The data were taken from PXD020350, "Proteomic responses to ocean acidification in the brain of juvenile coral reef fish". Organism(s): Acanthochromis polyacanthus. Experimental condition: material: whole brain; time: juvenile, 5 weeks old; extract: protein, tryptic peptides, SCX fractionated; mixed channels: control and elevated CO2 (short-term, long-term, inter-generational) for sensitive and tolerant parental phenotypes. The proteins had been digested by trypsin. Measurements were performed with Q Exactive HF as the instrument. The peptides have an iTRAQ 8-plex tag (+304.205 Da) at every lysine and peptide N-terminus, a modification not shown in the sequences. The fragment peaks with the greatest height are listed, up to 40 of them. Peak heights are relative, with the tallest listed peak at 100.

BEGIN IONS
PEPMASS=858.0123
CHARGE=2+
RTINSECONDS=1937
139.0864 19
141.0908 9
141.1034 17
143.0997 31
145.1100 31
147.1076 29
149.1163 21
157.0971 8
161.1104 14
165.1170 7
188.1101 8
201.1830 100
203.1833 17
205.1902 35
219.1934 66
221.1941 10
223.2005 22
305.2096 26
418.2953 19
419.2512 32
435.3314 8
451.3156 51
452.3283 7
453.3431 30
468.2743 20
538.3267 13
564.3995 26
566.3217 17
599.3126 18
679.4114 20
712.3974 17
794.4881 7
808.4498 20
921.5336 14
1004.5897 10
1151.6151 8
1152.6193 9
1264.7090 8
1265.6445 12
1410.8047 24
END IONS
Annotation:
451.32 → y1 +K
564.40 → y2 +L
794.49 → y4 +TE
419.25 → b1 +N
566.32 → b2 +F
679.41 → b3 +L
808.45 → b4 +E
921.53 → b5 +L
1151.62 → b7 +TE
1264.71 → b8 +L
538.33 → a2
305.21 → whole tag
1152.62 → b7 M+1
Best candidate: NFLELTELK (confidence 0.99)
Modified residues: only the fixed ones | Monoisotopic mass: 1714.0126 Da | Precursor mass error: -1.5 ppm | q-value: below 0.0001 | Order not fixed by the main ion series: T6-E7